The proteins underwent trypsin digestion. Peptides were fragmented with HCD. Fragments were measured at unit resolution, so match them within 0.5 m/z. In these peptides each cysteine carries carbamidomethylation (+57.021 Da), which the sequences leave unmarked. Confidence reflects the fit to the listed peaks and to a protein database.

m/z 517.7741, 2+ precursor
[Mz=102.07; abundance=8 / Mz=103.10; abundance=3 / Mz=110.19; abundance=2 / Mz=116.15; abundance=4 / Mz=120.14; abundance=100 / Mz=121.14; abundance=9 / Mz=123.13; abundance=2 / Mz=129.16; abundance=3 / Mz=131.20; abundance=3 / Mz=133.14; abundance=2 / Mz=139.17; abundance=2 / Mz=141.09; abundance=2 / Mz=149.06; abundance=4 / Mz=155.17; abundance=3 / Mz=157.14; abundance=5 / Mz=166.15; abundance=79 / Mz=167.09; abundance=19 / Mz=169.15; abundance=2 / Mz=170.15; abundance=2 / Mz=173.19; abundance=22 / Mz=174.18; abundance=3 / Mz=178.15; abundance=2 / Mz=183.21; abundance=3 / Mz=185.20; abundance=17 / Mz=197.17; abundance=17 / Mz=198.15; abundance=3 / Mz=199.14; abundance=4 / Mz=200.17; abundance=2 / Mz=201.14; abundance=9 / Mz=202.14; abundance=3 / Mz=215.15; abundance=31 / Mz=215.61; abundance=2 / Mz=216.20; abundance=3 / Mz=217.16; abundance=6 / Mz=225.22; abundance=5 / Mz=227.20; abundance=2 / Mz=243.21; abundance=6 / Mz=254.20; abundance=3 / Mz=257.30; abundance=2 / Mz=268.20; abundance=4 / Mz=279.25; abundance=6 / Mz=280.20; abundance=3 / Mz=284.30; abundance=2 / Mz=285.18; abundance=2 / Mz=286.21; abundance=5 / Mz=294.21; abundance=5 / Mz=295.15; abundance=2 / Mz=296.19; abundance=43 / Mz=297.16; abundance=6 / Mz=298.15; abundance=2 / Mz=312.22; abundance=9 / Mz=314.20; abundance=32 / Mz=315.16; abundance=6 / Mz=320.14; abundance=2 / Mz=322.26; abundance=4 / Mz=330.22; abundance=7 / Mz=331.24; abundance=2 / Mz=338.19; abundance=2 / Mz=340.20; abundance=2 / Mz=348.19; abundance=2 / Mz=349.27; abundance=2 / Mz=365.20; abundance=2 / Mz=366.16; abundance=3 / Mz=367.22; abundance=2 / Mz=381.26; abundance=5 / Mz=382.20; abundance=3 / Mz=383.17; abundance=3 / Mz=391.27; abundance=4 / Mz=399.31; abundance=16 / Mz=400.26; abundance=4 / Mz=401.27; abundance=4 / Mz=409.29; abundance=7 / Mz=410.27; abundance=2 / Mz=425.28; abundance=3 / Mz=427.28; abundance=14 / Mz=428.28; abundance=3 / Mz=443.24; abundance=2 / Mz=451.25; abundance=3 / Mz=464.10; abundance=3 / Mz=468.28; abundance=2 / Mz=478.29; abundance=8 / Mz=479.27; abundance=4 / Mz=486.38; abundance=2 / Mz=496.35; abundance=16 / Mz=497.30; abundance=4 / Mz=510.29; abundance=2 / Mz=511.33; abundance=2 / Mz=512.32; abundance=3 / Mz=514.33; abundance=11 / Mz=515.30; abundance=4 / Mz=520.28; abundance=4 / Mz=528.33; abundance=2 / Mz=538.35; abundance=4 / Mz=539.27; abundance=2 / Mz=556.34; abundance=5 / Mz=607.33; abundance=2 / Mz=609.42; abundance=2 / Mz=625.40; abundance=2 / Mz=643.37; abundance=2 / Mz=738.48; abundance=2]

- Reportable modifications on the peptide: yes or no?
  No reportable modification.

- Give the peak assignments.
  166.15 y1 +F | 279.25 y2 +I | 366.16 y3 +S | 243.21 b2 +EL | 427.28 b4 +PS | 556.34 b5 +E | 225.22 b2-18 | 322.26 b3-18 | 409.29 b4-18 | 538.35 b5-18 | 738.48 b7-18 | 102.07 a1 | 215.15 a2 | 312.22 a3 | 399.31 a4 | 120.14 imm(F) | 410.27 b4-18 isotope | 428.28 b4 isotope | 539.27 b5-18 isotope

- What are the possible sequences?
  {"ELPSEISIF": 0.99}

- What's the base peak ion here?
  The ion at m/z 120.14 is imm(F), corresponding to the immonium ion of phenylalanine.

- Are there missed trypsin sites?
  No site was missed.

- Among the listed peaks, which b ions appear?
  b2, b4 and b5.

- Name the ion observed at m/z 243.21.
  At m/z 243.21: b2, corresponding to the first 2 residues (EL), charge 1+.